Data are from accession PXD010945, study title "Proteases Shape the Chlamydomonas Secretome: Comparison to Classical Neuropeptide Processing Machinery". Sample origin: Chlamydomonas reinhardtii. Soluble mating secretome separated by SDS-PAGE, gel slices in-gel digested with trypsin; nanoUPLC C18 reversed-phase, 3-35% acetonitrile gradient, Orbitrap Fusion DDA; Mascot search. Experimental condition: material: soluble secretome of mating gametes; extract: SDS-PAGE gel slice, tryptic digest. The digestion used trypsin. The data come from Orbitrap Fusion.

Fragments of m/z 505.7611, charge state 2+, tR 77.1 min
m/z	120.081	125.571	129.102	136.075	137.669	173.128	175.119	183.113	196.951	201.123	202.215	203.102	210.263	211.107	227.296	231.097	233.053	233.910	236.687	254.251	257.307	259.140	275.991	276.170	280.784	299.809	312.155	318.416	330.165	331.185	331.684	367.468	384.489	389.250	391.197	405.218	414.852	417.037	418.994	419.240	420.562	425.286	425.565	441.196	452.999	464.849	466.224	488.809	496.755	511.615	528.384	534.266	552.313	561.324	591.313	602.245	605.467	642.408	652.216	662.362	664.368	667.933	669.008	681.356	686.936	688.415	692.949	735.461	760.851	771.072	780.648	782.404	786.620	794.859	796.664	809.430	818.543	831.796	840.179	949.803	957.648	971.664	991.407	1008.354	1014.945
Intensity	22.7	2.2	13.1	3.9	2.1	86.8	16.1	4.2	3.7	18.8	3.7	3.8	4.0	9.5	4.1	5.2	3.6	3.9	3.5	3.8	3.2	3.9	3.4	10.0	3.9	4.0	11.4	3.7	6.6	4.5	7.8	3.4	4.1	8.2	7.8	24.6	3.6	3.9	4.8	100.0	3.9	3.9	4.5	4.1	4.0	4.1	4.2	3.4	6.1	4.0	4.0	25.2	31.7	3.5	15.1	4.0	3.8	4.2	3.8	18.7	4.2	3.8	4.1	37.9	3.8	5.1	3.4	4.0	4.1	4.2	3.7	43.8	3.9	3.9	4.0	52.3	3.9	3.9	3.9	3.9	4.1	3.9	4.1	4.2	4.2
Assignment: [Acetyl]-SVTEYITR
Confidence: secure, 99%
Elemental formula: C44H71N11O16; Calculated mass: 1009.5080 Da; Error: -0.4 ppm; Backbone bonds with an ion: 6 of 7; Protein: Uncharacterized protein (CHLRE_16g685573v5, A8JBB0); Organism: Chlamydomonas reinhardtii
Interpreted peaks: {"136.075": "imm Y", "175.119": "y1", "201.123": "a2", "211.107": "b2-H2O", "259.140": "y2-NH3", "276.170": "y2", "312.155": "b3-H2O", "330.165": "b3", "389.250": "y3", "441.196": "b4-H2O", "496.755": "precursor-H2O^2+", "552.313": "y4", "681.356": "y5", "782.404": "y6"}